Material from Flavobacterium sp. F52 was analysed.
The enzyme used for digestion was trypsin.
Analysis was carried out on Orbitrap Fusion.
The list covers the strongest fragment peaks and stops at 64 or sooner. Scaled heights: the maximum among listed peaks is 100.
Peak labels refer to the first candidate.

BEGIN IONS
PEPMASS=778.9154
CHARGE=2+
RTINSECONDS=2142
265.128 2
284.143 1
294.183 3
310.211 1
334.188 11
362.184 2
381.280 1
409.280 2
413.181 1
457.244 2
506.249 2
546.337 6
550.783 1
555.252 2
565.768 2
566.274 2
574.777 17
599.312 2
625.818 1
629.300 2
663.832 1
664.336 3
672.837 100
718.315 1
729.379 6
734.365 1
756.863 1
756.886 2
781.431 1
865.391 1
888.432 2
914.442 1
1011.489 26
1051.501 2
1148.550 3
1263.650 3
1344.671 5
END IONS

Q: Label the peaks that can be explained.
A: 294.18 (y2 +FK), 457.24 (y3 +Y), 599.31 (y5 +AA), 914.44 (y7 +WE), 1011.49 (y8 +P), 506.25 (y8^2), 1148.55 (y9 +H), 574.78 (y9^2), 1344.67 (y11 +PV), 672.84 (y11^2), 729.38 (y12^2 +I), 310.21 (b3 +VIP), 409.28 (b4 +V), 546.34 (b5 +H), 1263.65 (b11), 565.77 (y9-18^2), 663.83 (y11-18^2), 334.19 (int(PVH)), 413.18 (int(PWE)), 555.25 (int(PWEAA)), 718.32 (int(PWEAAY)), 566.27 (y9-18^2+i)

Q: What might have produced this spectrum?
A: VIPVHPWEAAYFK
ID confidence: high

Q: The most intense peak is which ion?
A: Peak at m/z 672.837, assigned y11^2: the last 11 residues (PVHPWEAAYFK), charge 2+.